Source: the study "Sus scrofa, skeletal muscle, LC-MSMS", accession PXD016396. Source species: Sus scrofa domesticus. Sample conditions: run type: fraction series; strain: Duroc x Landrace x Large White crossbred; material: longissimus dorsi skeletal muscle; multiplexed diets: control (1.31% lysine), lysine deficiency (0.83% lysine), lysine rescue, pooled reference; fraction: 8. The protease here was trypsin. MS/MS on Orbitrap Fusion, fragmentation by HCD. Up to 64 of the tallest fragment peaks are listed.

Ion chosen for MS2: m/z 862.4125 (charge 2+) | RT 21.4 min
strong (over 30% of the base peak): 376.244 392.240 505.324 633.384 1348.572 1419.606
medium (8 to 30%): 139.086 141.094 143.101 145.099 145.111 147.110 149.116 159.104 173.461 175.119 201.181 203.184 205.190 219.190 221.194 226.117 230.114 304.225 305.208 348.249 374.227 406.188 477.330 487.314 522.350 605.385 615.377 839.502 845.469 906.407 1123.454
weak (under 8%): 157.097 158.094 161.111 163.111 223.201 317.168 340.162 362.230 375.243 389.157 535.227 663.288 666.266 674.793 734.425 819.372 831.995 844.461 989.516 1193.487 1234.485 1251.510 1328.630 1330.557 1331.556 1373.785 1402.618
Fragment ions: y1-17 (158.094), y1 (175.119), a1 (348.249), b1 (376.244), y3-17 (389.157), y3 (406.188), y4 (535.227), y5 (663.288), y12-17^2 (666.266), y12^2 (674.793), y7 (819.372), y8 (906.407), y10 (1123.454), y11-17 (1234.485), y11 (1251.510), y12-18 (1330.557), y12-17 (1331.556), y12 (1348.572)
ID: [iTRAQ8plex]-APQGC[Carbamidomethyl]SGVQEC[Carbamidomethyl]AR (99%)
PTMs: an iTRAQ 8-plex tag on the N-terminus, carbamidomethylation on C5 and carbamidomethylation on C11
Formula: C61[13C]7H114N23[15N]O24S2
Calculated monoisotopic mass: 1722.8084 Da
Mass error: +1.2 ppm
Share of listed intensity explained: 31%
Bond coverage: 9 of 12
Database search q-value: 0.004
Source protein: Pre-B-cell leukemia homeobox interacting protein 1 (PBXIP1, A0A0B8RTE0)